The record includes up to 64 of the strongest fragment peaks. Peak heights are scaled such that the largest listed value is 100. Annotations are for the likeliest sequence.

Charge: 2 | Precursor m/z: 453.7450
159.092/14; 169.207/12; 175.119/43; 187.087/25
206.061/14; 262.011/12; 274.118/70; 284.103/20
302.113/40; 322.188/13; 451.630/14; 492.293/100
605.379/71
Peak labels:
imm W 159.092
y1 175.119
a2 274.118
b2-H2O 284.103
b2 302.113
y2 322.188
y4 492.293
y5 605.379
Suggested sequence: DWIGIFR, 99%
Modified residues: none
Formula: C44H63N11O10
Calculated monoisotopic mass: 905.4759 Da
Error: -0.5 ppm
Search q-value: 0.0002
Protein match: Calcium-binding and coiled-coil domain-containing protein 2 (CALCOCO2, Q13137)
Order taken from the database: D1-W2, G4-I5

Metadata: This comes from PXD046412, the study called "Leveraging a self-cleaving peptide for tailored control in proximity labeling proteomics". Sample origin: Homo sapiens. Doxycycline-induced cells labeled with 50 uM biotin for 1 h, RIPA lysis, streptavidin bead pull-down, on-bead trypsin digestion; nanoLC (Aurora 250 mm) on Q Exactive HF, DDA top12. Recorded for this sample: material: cells; extract: streptavidin pull-down of biotinylated proteins. Enzyme used for proteolysis: trypsin. The mass spectrometer used for acquisition was Q Exactive HF. Fragments with a clear isotope pattern were recalculated as singly charged ions.